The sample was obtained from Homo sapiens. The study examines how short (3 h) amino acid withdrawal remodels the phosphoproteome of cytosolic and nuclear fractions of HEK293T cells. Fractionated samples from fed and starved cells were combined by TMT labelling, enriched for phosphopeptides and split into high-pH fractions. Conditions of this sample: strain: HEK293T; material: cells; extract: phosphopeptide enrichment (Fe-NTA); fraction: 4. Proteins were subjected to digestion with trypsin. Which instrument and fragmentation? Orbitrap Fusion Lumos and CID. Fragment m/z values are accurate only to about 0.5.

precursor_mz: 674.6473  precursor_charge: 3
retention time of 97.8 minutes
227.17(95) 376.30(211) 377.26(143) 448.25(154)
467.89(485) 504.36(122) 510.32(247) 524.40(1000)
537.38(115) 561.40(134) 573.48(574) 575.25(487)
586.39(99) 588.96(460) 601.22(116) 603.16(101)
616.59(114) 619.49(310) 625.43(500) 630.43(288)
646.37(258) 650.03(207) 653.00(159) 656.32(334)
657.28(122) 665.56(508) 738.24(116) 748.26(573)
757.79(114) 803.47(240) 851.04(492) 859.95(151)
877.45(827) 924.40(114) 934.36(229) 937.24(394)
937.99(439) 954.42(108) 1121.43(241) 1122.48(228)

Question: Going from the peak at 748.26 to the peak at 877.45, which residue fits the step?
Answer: Gap: 129.19 | Match: glutamate (E) | Residue mass: 129.04

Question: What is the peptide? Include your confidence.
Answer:
#1 [+229.1629]-TFMEIT[+79.9663]LEEDSIER, 95%

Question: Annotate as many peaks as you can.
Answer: 504.36 y4; 524.40 b7-H3PO4²⁺; 537.38 y9-H3PO4²⁺; 573.48 b7²⁺; 586.39 y9²⁺; 588.96 b8-H3PO4²⁺; 601.22 y5-H2O; 619.49 y5; 738.24 b4; 748.26 y6; 803.47 b11²⁺; 851.04 b12-H2O²⁺; 859.95 b12²⁺; 877.45 y7; 924.40 b13²⁺; 934.36 b6-H3PO4

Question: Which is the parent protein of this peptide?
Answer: Condensin-2 complex subunit G2 (NCAPG2, Q86XI2), residues 1114 to 1127.

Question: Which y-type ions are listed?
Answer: y4, y5, y6, y7 and y9.

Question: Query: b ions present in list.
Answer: b4, b7, b11, b12 and b13.

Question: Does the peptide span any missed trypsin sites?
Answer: No.